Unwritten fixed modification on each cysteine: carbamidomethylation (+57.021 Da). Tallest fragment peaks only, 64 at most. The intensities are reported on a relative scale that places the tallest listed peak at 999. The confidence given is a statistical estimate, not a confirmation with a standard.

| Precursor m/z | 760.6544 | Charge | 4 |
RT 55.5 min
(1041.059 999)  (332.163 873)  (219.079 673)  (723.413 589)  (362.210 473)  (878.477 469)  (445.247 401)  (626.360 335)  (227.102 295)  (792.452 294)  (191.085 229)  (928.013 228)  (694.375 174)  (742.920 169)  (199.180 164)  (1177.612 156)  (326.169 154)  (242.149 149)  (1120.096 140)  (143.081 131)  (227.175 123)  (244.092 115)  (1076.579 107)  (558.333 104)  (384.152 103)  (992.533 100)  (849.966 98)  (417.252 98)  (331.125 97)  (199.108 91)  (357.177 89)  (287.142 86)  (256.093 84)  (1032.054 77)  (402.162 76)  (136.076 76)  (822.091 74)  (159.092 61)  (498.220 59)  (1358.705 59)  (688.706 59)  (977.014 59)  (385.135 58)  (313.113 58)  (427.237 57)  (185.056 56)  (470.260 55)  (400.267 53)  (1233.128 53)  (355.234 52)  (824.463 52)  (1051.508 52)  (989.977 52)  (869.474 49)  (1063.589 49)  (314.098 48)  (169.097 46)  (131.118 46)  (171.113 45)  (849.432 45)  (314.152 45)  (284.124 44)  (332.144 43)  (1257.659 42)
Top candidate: SMIILQDSAPEVGDVPRPAPAATPPERPK (confident)
Formula: C133H219N37O42S; Calculated monoisotopic mass: 3038.5859 Da; Error: +0.9 ppm; Intensity explained: 89%; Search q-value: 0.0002; Neutral mass: 3038.588 Da; Stretches of unproven order: S1-M2, P16-A19, P20-A22, P25-E26, R27-K29
Peak labels: 400.267 y3, 626.360 y5, 723.413 y6, 362.210 y6^2, 824.463 y7, 1063.589 y10, 742.920 y14^2, 792.452 y15^2, 849.966 y16^2, 878.477 y17^2, 928.013 y18^2, 992.533 y19^2, 1041.059 y20^2, 694.375 y20^3, 1076.579 y21^2, 1120.096 y22^2, 1177.612 y23^2, 219.079 b2, 332.163 b3, 445.247 b4, 558.333 b5, 869.474 y17-18^2, 1032.054 y20-18^2, 1233.128 y24-17^2, 314.152 b3-18, 427.237 b4-18, 191.085 a2, 417.252 a4, 143.081 int AA, 169.097 int AP, 171.113 int TP-28, 199.108 int TP, 199.180 int II-28, 227.102 int PE, 227.175 int II, 242.149 int LQ, 244.092 int QD, 313.113 int QDS-18, 326.169 int PEV, 331.125 int QDS, 355.234 int ILQ, 357.177 int LQD, 402.162 int QDSA, 470.260 int ILQD, 498.220 int PEVGD

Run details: Derived from Mus musculus. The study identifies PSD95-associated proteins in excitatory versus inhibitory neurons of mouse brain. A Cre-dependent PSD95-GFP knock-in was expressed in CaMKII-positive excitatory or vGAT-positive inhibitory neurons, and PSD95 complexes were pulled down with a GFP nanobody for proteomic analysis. The sample: genotype: PSD95-GFP knock-in, Cre in vGAT inhibitory neurons; neuron type: inhibitory; extract: GFP nanobody pull-down of PSD95 complexes. Proteolytic enzyme: trypsin. Measured on LTQ (HCD).